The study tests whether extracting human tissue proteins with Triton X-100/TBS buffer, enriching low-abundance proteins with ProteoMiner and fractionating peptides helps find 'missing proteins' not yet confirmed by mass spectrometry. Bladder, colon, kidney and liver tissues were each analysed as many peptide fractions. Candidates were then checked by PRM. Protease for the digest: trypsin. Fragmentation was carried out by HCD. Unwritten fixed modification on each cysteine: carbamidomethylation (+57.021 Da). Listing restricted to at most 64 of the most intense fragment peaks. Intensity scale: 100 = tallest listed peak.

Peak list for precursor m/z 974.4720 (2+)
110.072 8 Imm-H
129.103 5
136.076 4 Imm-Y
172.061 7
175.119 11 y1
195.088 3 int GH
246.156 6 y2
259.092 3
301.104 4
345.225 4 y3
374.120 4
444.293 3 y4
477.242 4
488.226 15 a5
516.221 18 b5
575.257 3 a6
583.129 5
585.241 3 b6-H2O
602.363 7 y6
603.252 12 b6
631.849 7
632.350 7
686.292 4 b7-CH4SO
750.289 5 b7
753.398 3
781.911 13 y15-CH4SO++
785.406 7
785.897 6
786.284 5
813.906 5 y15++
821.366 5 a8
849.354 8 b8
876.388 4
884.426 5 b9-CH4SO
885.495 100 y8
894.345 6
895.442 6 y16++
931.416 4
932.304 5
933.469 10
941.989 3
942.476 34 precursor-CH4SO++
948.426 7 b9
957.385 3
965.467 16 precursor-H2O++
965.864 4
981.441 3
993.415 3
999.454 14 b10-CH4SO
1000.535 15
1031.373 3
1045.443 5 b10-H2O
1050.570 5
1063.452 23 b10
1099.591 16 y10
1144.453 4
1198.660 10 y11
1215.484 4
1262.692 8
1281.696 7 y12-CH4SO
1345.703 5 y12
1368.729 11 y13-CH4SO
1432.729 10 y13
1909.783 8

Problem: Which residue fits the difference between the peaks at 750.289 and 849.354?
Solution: It works out to 99.065, which fits valine (V) (residue mass 99.068).

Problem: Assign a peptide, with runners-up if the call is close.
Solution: ASYGHSM[+15.9949]VVDPWGTVVAR
Confidence: 99%